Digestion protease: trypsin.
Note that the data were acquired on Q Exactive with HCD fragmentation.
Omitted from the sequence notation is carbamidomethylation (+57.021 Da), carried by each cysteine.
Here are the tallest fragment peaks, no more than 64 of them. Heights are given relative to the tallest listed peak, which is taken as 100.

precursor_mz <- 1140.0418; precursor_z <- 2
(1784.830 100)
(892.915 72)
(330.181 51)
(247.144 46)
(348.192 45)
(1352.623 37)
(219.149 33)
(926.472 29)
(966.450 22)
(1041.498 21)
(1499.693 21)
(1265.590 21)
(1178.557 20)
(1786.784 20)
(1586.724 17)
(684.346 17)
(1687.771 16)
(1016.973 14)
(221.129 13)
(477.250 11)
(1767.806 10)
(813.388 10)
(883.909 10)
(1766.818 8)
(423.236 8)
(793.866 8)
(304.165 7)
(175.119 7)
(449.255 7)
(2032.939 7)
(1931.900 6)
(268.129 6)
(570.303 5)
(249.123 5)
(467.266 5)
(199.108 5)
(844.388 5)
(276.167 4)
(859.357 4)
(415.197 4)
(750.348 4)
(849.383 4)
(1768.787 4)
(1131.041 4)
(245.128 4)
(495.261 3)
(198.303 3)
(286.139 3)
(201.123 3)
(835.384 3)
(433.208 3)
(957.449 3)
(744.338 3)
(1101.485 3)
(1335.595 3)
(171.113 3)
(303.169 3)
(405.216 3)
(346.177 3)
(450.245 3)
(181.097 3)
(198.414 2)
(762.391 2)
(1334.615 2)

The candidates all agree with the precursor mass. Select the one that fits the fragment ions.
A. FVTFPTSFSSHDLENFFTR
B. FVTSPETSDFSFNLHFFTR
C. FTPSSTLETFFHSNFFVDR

Candidate A: FVTFPTSFSSHDLENFFTR.

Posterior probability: 0.99
Fragment assignments: 171.113 [PT-CO internal]; 175.119 [y1]; 181.097 [PT-H2O internal]; 199.108 [PT internal]; 201.123 [VT internal]; 219.149 [a2]; 221.129 [TF-CO internal]; 245.128 [FP internal]; 247.144 [b2]; 249.123 [TF internal]; 268.129 [PTS-H2O internal]; 276.167 [y2]; 286.139 [PTS internal]; 330.181 [b3-H2O]; 346.177 [TFP internal]; 348.192 [b3]; 423.236 [y3]; 433.208 [FPTS internal]; 467.266 [a4]; 477.250 [b4-H2O]; 495.261 [b4]; 570.303 [y4]; 684.346 [y5]; 750.348 [y12^2]; 793.866 [y13^2]; 813.388 [y6]; 835.384 [y14-H2O^2]; 844.388 [y14^2]; 883.909 [y15-H2O^2]; 892.915 [y15^2]; 926.472 [y7]; 957.449 [y16-H2O^2]; 966.450 [y16^2]; 1016.973 [y17^2]; 1041.498 [y8]; 1131.041 [precursor-H2O^2]; 1178.557 [y9]; 1265.590 [y10]; 1334.615 [y11-H2O]; 1335.595 [b12-H2O]; 1352.623 [y11]; 1499.693 [y12]; 1586.724 [y13]; 1687.771 [y14]; 1766.818 [y15-H2O]; 1767.806 [y15-NH3]; 1784.830 [y15]; 1931.900 [y16]; 2032.939 [y17]